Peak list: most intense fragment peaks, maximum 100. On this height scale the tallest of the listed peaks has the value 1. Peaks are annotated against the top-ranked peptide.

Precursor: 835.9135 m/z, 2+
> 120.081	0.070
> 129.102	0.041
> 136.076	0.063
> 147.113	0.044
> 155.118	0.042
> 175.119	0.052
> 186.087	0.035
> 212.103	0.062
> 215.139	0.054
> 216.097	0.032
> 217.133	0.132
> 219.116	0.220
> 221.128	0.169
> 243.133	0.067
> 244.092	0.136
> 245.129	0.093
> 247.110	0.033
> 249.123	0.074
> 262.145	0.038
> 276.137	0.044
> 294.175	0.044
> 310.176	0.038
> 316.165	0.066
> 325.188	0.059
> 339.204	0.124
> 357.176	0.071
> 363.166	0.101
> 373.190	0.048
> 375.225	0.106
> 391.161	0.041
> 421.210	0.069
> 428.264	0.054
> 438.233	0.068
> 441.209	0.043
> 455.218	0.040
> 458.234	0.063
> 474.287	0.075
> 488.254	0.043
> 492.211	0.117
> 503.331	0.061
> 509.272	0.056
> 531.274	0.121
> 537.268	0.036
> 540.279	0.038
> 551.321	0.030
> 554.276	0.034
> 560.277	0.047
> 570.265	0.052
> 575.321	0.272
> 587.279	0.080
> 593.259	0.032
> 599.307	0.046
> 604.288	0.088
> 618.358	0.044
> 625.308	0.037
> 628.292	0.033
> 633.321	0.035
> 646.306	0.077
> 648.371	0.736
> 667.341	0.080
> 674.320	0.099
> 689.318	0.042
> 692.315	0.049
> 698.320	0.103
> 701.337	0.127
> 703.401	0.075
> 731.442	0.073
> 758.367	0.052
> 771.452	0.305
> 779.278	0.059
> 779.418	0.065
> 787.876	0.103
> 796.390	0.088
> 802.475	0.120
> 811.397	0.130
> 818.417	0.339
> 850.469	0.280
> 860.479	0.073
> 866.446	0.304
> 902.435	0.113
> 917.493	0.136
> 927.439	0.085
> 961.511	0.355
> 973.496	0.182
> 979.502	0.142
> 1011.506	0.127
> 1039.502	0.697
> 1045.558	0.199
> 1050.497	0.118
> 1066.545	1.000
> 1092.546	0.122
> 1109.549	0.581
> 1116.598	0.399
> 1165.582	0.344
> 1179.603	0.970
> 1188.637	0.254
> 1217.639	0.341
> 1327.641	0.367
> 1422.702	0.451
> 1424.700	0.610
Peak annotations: 147.11 (y1) | 262.15 (y2) | 375.23 (y3) | 474.29 (y4) | 703.40 (y6) | 850.47 (y7) | 979.50 (y8) | 1066.55 (y9) | 1179.60 (y10) | 1422.70 (y12) | 249.12 (b2) | 363.17 (b3) | 492.21 (b4) | 692.32 (b6) | 129.10 (y1-H2O) | 961.51 (y8-H2O) | 587.28 (b5-H2O) | 674.32 (b6-H2O) | 221.13 (a2) | 357.18 (internal NEL) | 391.16 (internal FNE) | 120.08 (F immonium)
Putative peptide: TFNELSEFQTVLDK (confidence 0.99)
PTMs: none; Chemical formula: C75H115N17O26; Monoisotopic mass: 1669.8199 Da; Mass error: -4.5 ppm; Cleavages seen: 11 of 13; Source protein: V-type proton ATPase subunit a (PPAR00522_LOCUS18692, A0A7S0VDC6); Protein positions: 134-147; Neutral mass: 1669.812 Da; Stretches of unproven order: T1-F2, Q9-T10

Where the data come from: In terms of species, the sample is from Polytomella sp. SAG 198.80. Sample conditions: strain: SAG 198.80; material: cells; medium: HAP medium with acetate (1 gC/L); time: exponential growth phase. Peptides were produced with trypsin as the protease. The instrument in this experiment was Q Exactive HF.